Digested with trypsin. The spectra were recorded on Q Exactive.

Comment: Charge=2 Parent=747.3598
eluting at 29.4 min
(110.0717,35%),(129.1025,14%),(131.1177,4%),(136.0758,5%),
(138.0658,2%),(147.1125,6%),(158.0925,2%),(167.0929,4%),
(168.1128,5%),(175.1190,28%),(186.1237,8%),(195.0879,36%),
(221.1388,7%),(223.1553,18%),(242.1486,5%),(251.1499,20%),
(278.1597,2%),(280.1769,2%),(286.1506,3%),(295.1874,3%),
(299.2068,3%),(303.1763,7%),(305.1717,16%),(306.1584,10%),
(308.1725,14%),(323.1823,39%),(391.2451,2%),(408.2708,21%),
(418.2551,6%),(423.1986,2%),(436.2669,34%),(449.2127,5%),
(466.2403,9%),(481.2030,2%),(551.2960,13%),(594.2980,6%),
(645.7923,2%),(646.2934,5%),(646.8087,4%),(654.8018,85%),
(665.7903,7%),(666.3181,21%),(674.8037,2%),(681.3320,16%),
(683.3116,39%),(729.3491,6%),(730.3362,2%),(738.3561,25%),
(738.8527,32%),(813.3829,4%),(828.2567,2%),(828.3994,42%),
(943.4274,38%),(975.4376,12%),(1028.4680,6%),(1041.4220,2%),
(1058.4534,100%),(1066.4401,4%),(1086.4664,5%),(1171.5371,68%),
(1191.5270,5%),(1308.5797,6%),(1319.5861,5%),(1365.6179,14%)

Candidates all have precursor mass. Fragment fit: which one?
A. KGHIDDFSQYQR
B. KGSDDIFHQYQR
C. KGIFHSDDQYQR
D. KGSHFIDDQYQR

KGHIDDFSQYQR, listed as A.

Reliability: 99%
Assigned peaks:
175.1190 → y1+
303.1763 → y2+
466.2403 → y3+
594.2980 → y4+
681.3320 → y5+
828.3994 → y6+
943.4274 → y7+
1058.4534 → y8+
1171.5371 → y9+
654.8018 → y10++
1365.6179 → y11+
683.3116 → y11++
186.1237 → b2+
323.1823 → b3+
436.2669 → b4+
551.2960 → b5+
666.3181 → b6+
813.3829 → b7+
158.0925 → y1-NH3+
286.1506 → y2-NH3+
449.2127 → y3-NH3+
1041.4220 → y8-NH3+
645.7923 → y10-H2O++
646.2934 → y10-NH3++
674.8037 → y11-NH3++
168.1128 → b2-H2O+
305.1717 → b3-H2O+
306.1584 → b3-NH3+
418.2551 → b4-H2O+
295.1874 → a3+
408.2708 → a4+
738.3561 → parent-H2O++
738.8527 → parent-NH3++
167.0929 → internal-GH-CO
195.0879 → internal-GH
223.1553 → internal-HI-CO
251.1499 → internal-HI
308.1725 → internal-GHI
423.1986 → internal-GHID
481.2030 → internal-HIDD
110.0717 → immonium H
136.0758 → immonium Y